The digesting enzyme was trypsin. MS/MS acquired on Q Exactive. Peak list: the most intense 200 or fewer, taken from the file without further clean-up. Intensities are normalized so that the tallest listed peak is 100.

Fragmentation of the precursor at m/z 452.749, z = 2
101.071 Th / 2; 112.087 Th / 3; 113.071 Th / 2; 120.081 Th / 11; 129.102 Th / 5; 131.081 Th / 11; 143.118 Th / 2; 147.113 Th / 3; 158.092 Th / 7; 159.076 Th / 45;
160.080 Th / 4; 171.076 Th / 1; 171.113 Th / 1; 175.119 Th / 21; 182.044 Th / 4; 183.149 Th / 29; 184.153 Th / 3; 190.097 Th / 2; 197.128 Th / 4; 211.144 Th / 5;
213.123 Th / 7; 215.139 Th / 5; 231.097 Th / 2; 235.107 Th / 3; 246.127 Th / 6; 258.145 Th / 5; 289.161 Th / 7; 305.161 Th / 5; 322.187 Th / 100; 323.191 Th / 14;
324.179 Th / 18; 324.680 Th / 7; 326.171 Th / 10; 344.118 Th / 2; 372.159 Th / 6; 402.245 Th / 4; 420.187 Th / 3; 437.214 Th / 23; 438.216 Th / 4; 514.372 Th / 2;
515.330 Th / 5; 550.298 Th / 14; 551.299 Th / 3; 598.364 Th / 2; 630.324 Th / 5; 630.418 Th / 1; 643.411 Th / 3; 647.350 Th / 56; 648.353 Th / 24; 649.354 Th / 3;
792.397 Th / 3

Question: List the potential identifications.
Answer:
1) TGVPIDFR (confidence 99%)

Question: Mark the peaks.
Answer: 175.119 (y1), 322.187 (y2), 437.214 (y3), 550.298 (y4), 647.350 (y5), 324.179 (y5^2), 159.076 (b2), 258.145 (b3), 158.092 (y1-NH3), 305.161 (y2-NH3), 420.187 (y3-NH3), 630.324 (y5-NH3), 131.081 (a2), 183.149 (internal-PI-CO), 197.128 (internal-VP), 211.144 (internal-PI), 326.171 (internal-PID), 112.087 (imm R-NH3), 120.081 (imm F), 160.080 (b2 isotope), 184.153 (internal-PI-CO isotope), 323.191 (y2 isotope), 324.680 (y5^2 isotope), 438.216 (y3 isotope), 551.299 (y4 isotope), 648.353 (y5 isotope), 649.354 (y5 2nd isotope)

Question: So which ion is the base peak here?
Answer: mz=322.187; ion=y2; description=the last 2 residues (FR), charge 1+

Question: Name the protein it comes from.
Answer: Branched-chain amino-acid ABC transport system periplasmic binding protein (SEA0029, Q935X0), residues 76 to 83.

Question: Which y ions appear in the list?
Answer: y1, y2, y3, y4 and y5.